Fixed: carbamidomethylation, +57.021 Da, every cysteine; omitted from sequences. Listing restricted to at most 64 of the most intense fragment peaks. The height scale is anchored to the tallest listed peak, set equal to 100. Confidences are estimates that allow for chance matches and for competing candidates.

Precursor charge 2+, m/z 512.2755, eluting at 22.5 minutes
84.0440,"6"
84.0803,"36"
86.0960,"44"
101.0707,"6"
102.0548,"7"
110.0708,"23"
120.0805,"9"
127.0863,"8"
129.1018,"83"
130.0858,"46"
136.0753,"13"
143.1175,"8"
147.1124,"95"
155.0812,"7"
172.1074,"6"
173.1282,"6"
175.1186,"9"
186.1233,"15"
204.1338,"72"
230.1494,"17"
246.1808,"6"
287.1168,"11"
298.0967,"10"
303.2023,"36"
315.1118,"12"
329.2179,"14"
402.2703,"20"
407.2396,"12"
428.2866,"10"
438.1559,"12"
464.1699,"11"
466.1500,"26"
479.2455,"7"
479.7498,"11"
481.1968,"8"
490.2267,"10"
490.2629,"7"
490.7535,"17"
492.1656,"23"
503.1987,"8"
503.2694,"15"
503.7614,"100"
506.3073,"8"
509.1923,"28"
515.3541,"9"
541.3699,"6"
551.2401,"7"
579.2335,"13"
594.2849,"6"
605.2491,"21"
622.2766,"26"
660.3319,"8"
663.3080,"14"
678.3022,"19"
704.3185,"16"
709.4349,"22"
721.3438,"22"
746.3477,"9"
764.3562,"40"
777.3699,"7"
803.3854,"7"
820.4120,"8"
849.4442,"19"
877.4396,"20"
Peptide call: [Delta:H(2)C(2)]-QCGHIVVGK
P(correct): 0.80
Runners-up: n/a
Measured neutral mass: 1022.536 Da
Ion assignments: imm. Q-17 = 84.0440, imm. K-17 = 84.0803, imm. L/I = 86.0960, imm. Q = 101.0707, imm. H = 110.0708, a(1) = 127.0863, y(1)-18 = 129.1018, y(1)-17 = 130.0858, y(1) = 147.1124, b(1) = 155.0812, y(2)-18 = 186.1233, y(2) = 204.1338, a(2) = 287.1168, y(3) = 303.2023, b(2) = 315.1118, y(4) = 402.2703, internal-GHIV = 407.2396, a(4) = 481.1968, b(4)-17 = 492.1656, precursor-18(2+) = 503.2694, precursor-17(2+) = 503.7614, b(4) = 509.1923, y(5) = 515.3541, a(5) = 594.2849, b(5)-17 = 605.2491, b(5) = 622.2766, b(6)-17 = 704.3185, y(7) = 709.4349, b(6) = 721.3438, b(7)-17 = 803.3854, b(7) = 820.4120, a(8) = 849.4442, b(8) = 877.4396

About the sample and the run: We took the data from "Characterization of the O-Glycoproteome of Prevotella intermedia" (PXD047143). The sample comes from Prevotella intermedia ATCC 25611 = DSM 20706. Sample conditions: strain: ATCC 25611. The digest was prepared with trypsin. Spectra from Orbitrap Fusion Lumos, fragmentation method HCD.